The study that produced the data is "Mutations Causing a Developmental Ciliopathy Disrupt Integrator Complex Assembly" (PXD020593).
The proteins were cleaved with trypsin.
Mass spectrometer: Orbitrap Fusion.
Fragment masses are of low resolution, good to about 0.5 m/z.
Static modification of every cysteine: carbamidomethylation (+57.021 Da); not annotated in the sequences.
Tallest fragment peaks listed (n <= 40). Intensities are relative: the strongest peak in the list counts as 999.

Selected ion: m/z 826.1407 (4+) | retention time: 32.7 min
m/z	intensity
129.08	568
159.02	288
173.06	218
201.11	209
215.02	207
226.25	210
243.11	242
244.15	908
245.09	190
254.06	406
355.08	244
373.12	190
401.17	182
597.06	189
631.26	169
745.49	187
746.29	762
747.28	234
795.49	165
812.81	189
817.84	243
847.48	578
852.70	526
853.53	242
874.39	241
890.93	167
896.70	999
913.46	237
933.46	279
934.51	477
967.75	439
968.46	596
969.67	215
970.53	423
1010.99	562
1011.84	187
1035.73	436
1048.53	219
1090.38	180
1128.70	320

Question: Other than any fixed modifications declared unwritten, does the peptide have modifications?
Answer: None to report.

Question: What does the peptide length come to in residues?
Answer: It contains 28 residues.

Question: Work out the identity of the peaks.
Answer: 373.12 -> y3 +EPK; 874.39 -> y7; 745.49 -> y12++; 847.48 -> y14++ +GF; 1128.70 -> y18++; 896.70 -> y22+++; 967.75 -> y24+++ +TI; 1010.99 -> y25+++ +E; 1048.53 -> y26+++ +L; 401.17 -> b4; 201.11 -> b4++; 129.08 -> y1-H2O; 355.08 -> y3-H2O; 631.26 -> y5-H2O; 254.06 -> b3-H2O; 244.15 -> y2 or a3; 746.29 -> y6 or b7; 852.70 -> y21+++ or b22+++; 1035.73 -> y17++ or b18++

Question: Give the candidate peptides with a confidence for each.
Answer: ASLETIMGDKWMNMGFEEDELKPYIEPK
Confidence: near certain
Other candidates: nothing close

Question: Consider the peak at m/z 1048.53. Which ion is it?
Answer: The identity of the m/z 1048.53 peak is y26+++: the last 26 residues (LETIMGDKWMNMGFEEDELKPYIEPK), charge 3+.

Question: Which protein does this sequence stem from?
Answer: MAP/microtubule affinity-regulating kinase 3 (par-1, A1ZBL9, Drosophila melanogaster), residues 493 to 520.

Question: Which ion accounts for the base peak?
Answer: The identity of the m/z 896.70 peak is y22+++: the last 22 residues (MGDKWMNMGFEEDELKPYIEPK), charge 3+.

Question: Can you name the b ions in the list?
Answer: b4.